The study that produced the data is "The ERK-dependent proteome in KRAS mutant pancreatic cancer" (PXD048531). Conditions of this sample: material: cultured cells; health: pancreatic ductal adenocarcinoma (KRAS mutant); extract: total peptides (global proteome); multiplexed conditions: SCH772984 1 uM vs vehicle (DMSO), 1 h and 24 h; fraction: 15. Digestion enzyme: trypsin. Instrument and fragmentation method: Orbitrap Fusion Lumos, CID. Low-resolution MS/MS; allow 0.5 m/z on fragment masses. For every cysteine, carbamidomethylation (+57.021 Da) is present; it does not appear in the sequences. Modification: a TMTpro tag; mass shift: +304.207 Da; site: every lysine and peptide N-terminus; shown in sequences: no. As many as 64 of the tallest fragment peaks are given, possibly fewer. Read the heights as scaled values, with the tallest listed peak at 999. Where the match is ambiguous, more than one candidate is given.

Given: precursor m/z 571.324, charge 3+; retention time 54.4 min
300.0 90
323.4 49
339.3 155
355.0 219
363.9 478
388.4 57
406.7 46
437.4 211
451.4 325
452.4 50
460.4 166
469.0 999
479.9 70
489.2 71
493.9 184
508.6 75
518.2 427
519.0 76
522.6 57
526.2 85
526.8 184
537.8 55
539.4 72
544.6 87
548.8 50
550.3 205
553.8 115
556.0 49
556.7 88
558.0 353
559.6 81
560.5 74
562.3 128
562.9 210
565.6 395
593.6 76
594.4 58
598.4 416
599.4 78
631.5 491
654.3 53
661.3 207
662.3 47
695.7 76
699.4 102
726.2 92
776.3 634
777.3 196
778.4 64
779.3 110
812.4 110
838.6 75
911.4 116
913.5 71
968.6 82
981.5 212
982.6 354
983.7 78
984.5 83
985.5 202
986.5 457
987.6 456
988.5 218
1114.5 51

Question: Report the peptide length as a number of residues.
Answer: It has 9 residues.

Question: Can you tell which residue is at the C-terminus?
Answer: The residue is lysine (K).

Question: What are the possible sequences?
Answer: EQVDPLQM(+15.99)K [99%]

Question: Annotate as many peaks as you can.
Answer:
y3++ 363.9
b5++ 437.4
y1 451.4
y1 isotope 452.4
y5++ 469.0
b6++ 493.9
y6++ 526.2
b7-H2O++ 548.8
b7++ 558.0
b2 562.3
precursor-H2O+++ 565.6
y2 598.4
y2 isotope 599.4
b8++ 631.5
b3 661.3
b3 isotope 662.3
y3 726.2
b4 776.3
b4 isotope 777.3
b6 986.5
b7 1114.5